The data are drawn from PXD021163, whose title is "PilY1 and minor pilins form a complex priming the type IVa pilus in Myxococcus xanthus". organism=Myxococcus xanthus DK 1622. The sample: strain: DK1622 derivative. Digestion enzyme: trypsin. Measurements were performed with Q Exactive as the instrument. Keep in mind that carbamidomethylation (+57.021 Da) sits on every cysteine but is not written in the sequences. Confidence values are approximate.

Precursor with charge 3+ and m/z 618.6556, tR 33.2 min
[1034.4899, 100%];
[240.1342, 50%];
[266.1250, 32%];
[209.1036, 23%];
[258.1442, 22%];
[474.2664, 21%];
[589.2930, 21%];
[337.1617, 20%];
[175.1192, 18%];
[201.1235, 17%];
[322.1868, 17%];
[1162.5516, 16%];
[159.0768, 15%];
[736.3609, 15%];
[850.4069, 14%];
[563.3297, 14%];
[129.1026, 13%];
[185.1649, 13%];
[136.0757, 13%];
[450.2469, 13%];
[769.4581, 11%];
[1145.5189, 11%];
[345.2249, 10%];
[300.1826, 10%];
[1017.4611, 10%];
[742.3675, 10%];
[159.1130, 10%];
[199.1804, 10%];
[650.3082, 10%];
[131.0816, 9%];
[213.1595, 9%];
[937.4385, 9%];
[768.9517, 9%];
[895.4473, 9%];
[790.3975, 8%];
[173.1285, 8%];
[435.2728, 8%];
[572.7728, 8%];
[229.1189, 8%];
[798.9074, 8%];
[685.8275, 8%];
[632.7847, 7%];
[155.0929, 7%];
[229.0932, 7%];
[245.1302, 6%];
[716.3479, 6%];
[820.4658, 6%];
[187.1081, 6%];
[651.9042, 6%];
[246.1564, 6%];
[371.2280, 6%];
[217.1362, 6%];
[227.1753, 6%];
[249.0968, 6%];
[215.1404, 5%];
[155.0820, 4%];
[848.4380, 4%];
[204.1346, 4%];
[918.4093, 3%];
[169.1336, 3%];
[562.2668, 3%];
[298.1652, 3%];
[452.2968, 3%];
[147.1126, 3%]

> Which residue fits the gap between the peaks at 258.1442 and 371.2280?
With a residue mass of 113.0841, leucine or isoleucine (L/I) matches the gap of 113.0838.

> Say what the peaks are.
175.12 -> y1+, 246.16 -> y2+, 345.22 -> y3+, 474.27 -> y4+, 589.29 -> y5+, 736.36 -> y6+, 850.41 -> y7+, 937.44 -> y8+, 1034.49 -> y9+, 1162.55 -> y10+, 650.31 -> y11++, 685.83 -> y12++, 742.37 -> y13++, 798.91 -> y14++, 848.44 -> y15++, 159.08 -> b2+, 258.14 -> b3+, 371.23 -> b4+, 820.47 -> b8+, 1017.46 -> y9-NH3+, 1145.52 -> y10-NH3+, 572.77 -> y10-H2O++, 790.40 -> y14-NH3++, 240.13 -> b3-H2O+, 131.08 -> a2+, 159.11 -> SV-CO internal, 185.16 -> VL-CO internal, 187.11 -> SV internal, 199.18 -> LL-CO internal, 201.12 -> EV-CO internal, 209.10 -> AH internal, 213.16 -> VL internal, 227.18 -> LL internal, 229.12 -> EV internal, 266.13 -> HQ internal, 322.19 -> LAH internal, 337.16 -> AHQ internal, 435.27 -> LLAH internal, 450.25 -> LAHQ internal

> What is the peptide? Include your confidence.
ASVLLAHQPSNFDEVAR - 99%